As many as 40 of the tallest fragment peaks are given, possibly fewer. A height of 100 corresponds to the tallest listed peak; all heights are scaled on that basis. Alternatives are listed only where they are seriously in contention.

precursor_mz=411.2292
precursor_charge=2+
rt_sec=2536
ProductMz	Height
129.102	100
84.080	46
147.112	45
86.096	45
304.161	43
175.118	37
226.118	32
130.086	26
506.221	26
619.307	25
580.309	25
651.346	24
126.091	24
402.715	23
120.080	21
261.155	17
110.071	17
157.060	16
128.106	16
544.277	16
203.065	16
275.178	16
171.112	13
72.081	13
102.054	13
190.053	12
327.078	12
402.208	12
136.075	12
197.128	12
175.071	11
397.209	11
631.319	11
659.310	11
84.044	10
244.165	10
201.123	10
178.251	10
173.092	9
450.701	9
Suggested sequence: (+42.01)-KATAFNK
Confidence: 0.90
Modified residues: acetylation on the N-terminus; Molecular formula: C37H60N10O11; Precursor error: -0.6 ppm; Intensity explained: 43%; Observed mass: 820.444 Da
Peak identities:
mz,ion
84.080,imm. K-NH3
120.080,imm. F
129.102,y1-H2O
130.086,y1-NH3
147.112,y1
171.112,b1
261.155,y2
397.209,b4-NH3
402.715,p-NH3++
544.277,b5-NH3
580.309,y5
651.346,y6

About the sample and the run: Recorded for this sample: organism: Saccharomyces cerevisiae. The protease here was trypsin. Peptides were fragmented with HCD.